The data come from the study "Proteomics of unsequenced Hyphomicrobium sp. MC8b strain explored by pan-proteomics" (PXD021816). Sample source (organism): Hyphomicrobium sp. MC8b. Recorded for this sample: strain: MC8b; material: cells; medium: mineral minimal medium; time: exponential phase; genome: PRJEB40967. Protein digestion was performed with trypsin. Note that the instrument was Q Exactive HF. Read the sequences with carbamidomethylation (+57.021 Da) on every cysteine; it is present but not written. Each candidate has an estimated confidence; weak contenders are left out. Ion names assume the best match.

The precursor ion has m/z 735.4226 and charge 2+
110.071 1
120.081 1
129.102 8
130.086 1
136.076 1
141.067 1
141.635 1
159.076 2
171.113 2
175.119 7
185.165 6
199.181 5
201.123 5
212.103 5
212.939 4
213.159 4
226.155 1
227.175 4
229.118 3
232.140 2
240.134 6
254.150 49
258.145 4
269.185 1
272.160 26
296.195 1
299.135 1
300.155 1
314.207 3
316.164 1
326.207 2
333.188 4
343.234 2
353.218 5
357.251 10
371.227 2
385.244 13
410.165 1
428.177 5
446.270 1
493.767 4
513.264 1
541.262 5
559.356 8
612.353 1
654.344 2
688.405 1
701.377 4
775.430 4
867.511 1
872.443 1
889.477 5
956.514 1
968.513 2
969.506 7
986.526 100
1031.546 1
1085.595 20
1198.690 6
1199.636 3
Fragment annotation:
175.119 → y1
232.140 → y2
333.188 → y3
446.270 → y4
559.356 → y5
688.405 → y6
775.430 → y7
889.477 → y8
986.526 → y9
493.767 → y9^2
1085.595 → y10
1198.690 → y11
159.076 → b2
272.160 → b3
385.244 → b4
316.164 → y3-17
872.443 → y8-17
968.513 → y9-18
969.506 → y9-17
141.067 → b2-18
254.150 → b3-18
357.251 → a4
185.165 → internal IV-28
199.181 → internal LI-28
201.123 → internal SL
212.103 → internal PN
213.159 → internal IV
227.175 → internal LI
296.195 → internal SLI-18
299.135 → internal PNS
314.207 → internal SLI
428.177 → internal PNSE
541.262 → internal PNSEL
654.344 → internal PNSELI
Proposed peptide: ASLIVPNSELITGR
Probability: 0.99
PTMs: none; Molecular formula: C64H112N18O21; Precursor mass error: +3.9 ppm; Intensity explained: 84%; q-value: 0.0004; Source protein: Small-conductance mechanosensitive channel (SAMN04488557_2158, A0A1I7NH19); Protein positions: 754-767; Precursor neutral mass: 1468.831 Da; Residues the ladder does not order: A1-S2